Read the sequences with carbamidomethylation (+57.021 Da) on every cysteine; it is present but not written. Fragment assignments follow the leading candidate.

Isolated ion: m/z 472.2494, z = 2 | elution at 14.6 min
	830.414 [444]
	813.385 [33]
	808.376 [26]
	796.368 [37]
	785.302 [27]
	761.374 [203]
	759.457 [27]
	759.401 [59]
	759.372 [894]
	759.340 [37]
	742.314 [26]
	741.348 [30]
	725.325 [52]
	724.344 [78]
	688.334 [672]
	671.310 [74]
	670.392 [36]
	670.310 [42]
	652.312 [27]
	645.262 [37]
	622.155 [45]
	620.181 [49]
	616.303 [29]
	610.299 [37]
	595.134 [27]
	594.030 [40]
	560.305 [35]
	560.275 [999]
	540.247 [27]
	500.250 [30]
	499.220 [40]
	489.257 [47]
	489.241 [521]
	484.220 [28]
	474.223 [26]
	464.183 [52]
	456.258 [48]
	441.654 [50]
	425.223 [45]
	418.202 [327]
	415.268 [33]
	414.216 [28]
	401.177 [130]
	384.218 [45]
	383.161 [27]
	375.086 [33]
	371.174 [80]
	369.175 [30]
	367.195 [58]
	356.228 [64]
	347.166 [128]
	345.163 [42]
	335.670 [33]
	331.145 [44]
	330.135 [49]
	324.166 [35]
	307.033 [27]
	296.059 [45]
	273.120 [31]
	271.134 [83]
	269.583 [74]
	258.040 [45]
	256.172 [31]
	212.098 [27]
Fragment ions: 330.135 y3-NH3, 347.166 y3, 356.228 a5, 384.218 b5, 401.177 y4-NH3, 418.202 y4, 489.241 y5, 560.275 y6, 671.310 y8-NH3, 688.334 y8, 759.372 y9, 813.385 y10-NH3, 830.414 y10
Proposed sequence: LAAGAAAARGD
Conf.: 0.99
Mods: none | Molecular formula: C38H66N14O14 | Error: -4.3 ppm | Intensity explained: 67% | Bond coverage: 7 of 10 | Cleavage: one end was not made by the enzyme

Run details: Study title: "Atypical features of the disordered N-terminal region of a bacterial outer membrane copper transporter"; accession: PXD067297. Sample source (organism): Caulobacter vibrioides NA1000. Recorded for this sample: strain: NA1000; medium: PYE. Digestion: trypsin. Instrument of acquisition: timsTOF Pro.